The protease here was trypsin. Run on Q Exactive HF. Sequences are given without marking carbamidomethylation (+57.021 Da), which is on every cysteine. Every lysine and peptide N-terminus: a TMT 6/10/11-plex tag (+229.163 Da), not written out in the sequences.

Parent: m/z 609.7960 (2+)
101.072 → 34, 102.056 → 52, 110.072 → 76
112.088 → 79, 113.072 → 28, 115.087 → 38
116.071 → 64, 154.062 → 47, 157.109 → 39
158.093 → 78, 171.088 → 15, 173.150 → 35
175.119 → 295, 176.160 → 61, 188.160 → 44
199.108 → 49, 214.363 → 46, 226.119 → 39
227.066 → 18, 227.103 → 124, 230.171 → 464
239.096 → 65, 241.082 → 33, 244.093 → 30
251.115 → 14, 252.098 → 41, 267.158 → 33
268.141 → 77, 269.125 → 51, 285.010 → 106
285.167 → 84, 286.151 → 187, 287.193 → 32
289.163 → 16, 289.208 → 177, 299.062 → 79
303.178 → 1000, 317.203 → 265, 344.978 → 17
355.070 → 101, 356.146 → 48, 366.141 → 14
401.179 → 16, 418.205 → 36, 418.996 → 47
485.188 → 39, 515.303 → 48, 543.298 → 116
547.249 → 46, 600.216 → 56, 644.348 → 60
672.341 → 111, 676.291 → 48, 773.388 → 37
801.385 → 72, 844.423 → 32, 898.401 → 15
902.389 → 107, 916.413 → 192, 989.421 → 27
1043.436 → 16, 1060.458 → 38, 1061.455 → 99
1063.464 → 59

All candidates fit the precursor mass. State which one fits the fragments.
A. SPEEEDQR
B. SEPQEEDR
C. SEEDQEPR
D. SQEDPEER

Choose A, SPEEEDQR.

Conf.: 0.99
Fragment matches: 101.072: immonium Q | 102.056: immonium E | 112.088: immonium R-NH3 | 157.109: y1-H2O | 158.093: y1-NH3 | 175.119: y1 | 199.108: internal PE-CO | 227.103: internal PE | 230.171: tag ion | 244.093: internal DQ | 285.167: y2-H2O | 286.151: y2-NH3 | 289.208: a1 | 303.178: y2 | 317.203: b1 | 356.146: internal PEE | 401.179: y3-NH3 | 418.205: y3 | 485.188: internal PEEE | 515.303: a3 | 543.298: b3 | 547.249: y4 | 600.216: internal PEEED | 644.348: a4 | 672.341: b4 | 676.291: y5 | 773.388: a5 | 801.385: b5 | 898.401: b6-H2O | 902.389: y7 | 916.413: b6